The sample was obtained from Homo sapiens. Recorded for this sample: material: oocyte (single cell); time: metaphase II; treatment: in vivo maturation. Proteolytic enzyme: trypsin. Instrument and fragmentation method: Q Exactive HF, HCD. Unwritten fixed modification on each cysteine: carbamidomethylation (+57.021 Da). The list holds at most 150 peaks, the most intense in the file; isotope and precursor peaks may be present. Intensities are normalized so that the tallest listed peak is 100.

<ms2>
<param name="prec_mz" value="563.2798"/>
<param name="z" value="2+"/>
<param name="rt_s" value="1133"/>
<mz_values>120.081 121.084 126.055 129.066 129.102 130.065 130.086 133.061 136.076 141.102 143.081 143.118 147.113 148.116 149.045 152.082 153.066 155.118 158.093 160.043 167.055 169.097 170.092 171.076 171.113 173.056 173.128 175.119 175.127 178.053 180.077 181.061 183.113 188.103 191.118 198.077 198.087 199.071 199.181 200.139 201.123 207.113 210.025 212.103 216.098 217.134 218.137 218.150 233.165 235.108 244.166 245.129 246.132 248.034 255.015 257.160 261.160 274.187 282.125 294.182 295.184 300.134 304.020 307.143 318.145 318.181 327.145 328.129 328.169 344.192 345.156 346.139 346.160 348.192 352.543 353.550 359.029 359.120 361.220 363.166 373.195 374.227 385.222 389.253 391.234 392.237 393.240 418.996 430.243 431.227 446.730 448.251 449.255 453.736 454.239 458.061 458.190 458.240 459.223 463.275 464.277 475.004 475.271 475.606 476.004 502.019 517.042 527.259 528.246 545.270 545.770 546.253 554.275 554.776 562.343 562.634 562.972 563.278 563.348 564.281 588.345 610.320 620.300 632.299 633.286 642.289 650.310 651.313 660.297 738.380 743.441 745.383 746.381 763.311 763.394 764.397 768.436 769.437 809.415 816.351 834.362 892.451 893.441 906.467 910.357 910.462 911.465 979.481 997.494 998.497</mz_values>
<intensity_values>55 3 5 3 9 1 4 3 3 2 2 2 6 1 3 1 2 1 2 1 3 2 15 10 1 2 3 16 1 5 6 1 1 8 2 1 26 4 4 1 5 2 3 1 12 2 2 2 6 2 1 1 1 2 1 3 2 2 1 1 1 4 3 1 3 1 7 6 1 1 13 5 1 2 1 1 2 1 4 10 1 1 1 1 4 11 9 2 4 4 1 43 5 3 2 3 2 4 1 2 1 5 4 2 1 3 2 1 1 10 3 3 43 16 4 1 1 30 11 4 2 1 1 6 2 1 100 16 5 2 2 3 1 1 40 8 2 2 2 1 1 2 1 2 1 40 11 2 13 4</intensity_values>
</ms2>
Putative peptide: QSFLSDSSVR
Match confidence: very strong, 99%
PTMs: none
Elemental formula: C47H76N14O18
Matched intensity: 70%
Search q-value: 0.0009
Protein: NACHT, LRR and PYD domains-containing protein 7 (NLRP7, Q8WX94)
Order not fixed by the main ion series: S5-D6
Assignments:
m/z 650.310: y6
m/z 120.081: imm F
m/z 448.251: y4
m/z 554.275: precursor-H2O++
m/z 763.394: y7
m/z 910.462: y8
m/z 563.278: precursor++
m/z 198.087: b2-H2O
m/z 554.776: precursor-H2O++ M+1
m/z 651.313: y6 M+1
m/z 175.119: y1
m/z 345.156: b3-H2O
m/z 997.494: y9
m/z 216.098: b2
m/z 911.465: y8 M+1
m/z 545.270: b5-H2O
m/z 363.166: b3
m/z 764.397: y7 M+1
m/z 188.103: a2
m/z 233.165: internal FL-CO
m/z 632.299: y6-H2O
m/z 660.297: b6-H2O
m/z 201.123: internal LS
m/z 346.139: b3-NH3
m/z 449.255: y4 M+1
m/z 430.243: y4-H2O
m/z 199.071: b2-NH3
m/z 998.497: y9 M+1
m/z 458.240: b4-H2O
m/z 361.220: y3
m/z 431.227: y4-NH3
m/z 745.383: y7-H2O
m/z 546.253: b5-NH3
m/z 257.160: y2-NH3
m/z 121.084: imm F M+1
m/z 173.128: internal LS-CO
m/z 235.108: internal SF
m/z 274.187: y2
m/z 207.113: internal SF-CO
m/z 158.093: y1-NH3
m/z 979.481: y9-H2O
m/z 633.286: y6-NH3
m/z 892.451: y8-H2O
m/z 261.160: internal FL
m/z 348.192: internal SFL
m/z 346.160: b3-H2O M+1
m/z 459.223: b4-NH3
m/z 373.195: y7-H2O++
m/z 183.113: internal LS-H2O
m/z 893.441: y8-NH3
m/z 834.362: b8-H2O
m/z 344.192: y3-NH3
m/z 746.381: y7-H2O M+1
m/z 446.730: y8-H2O++